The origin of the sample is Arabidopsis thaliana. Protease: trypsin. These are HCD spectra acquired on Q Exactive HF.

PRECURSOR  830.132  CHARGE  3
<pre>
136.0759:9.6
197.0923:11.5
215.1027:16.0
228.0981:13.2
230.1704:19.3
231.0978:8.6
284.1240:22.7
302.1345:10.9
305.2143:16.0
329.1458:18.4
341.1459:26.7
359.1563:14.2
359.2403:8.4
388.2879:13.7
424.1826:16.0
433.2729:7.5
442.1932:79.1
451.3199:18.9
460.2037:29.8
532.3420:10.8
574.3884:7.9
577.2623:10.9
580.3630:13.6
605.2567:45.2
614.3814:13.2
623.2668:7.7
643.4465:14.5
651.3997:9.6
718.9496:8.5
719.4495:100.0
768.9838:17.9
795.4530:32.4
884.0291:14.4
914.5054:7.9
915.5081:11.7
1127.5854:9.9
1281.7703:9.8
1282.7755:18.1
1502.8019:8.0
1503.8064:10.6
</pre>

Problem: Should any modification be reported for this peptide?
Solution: Yes, it carries acetylation on the N-terminus, a TMTpro tag on K13 and a TMTpro tag on K18.

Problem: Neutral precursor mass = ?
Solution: The expression (m/z − 1.00728) × 3 evaluates to 2487.374 Da.

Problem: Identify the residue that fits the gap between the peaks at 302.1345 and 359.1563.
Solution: Spacing 57.0218 -> glycine (G), residue mass 57.0215.

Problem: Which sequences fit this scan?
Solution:
- (ac)-ATSGTYVTEVPLK(tmtpro)GSAEK(tmtpro) 99%

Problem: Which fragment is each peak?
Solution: 719.45 y8(2+) | 442.19 b5-H2O | 605.26 b6-H2O | 795.45 y5 | 460.20 b5 | 341.15 b4-H2O | 284.12 b3-H2O | 451.32 y1 | 768.98 y9(2+) | 215.10 b2 | 305.21 cleaved tag | 643.45 PLK(tmtpro) internal | 884.03 y11(2+) | 359.16 b4 | 580.36 y2 | 614.38 y6(2+) | 197.09 b2-H2O | 302.13 b3 | 651.40 y3 | 136.08 imm(Y) | 231.10 TE internal | 623.27 b6

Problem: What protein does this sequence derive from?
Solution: MLP-like protein 328 (MLP328, Q9ZVF3), residues 2 to 19; it is shared, with other genes numbering 7.

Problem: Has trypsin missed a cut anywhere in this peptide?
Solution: The number of missed sites is 1: after K13.